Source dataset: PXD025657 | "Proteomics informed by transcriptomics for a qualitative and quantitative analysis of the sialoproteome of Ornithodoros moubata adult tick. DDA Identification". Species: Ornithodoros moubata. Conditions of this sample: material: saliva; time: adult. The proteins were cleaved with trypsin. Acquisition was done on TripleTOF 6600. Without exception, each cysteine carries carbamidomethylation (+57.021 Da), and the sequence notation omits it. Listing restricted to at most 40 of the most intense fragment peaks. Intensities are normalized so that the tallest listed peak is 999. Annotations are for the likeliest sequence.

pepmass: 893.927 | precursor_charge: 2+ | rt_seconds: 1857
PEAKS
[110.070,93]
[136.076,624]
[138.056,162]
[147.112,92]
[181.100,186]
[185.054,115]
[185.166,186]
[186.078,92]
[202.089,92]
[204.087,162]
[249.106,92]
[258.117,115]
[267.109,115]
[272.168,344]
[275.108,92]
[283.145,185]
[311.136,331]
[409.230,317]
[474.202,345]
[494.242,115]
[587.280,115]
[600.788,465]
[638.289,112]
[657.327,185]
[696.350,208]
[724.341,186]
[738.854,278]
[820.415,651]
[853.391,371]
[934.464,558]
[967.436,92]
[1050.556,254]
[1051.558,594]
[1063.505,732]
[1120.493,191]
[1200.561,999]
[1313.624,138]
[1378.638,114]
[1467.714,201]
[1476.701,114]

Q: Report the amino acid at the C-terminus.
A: The residue is arginine (R).

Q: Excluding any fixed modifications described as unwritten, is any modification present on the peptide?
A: None.

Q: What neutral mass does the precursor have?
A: The expression (m/z − 1.00728) × 2 evaluates to 1785.839 Da.

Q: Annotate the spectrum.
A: 272.17: y2, 409.23: y3, 820.42: y6, 934.46: y7, 1063.51: y8, 1200.56: y9, 600.79: y9(2+), 1313.62: y10, 657.33: y10(2+), 1476.70: y11, 738.85: y11(2+), 311.14: b2, 474.20: b3, 587.28: b4, 724.34: b5, 853.39: b6, 967.44: b7, 1378.64: b10, 283.15: a2, 696.35: a5, 267.11: int HE, 110.07: immonium H, 136.08: immonium Y

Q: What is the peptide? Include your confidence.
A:
- FYYLHENPQWHPR (prob. 99%)